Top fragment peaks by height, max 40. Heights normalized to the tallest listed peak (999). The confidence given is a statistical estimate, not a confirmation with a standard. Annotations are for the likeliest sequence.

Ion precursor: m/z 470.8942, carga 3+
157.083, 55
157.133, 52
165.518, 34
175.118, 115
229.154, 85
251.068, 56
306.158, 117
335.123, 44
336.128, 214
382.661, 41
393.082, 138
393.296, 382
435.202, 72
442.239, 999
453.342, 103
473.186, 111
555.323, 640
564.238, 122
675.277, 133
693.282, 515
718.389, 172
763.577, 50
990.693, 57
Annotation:
175.118  y(1)
306.158  y(2)
435.202  y(3)
564.238  y(4)
693.282  y(5)
442.239  b(4)
555.323  b(5)
718.389  b(6)
675.277  y(5)-H2O
Possible identities:
  RLGDLYEEEMR (99%)
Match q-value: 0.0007 | Source protein: Vimentin (VIM, P08670)

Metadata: The analysed material came from Homo sapiens. Sample conditions: material: kidney glomeruli (laser-microdissected, FFPE biopsy); clinical group: membranous nephropathy. Protein digestion was performed with trypsin. Mass spectrometer: Q Exactive.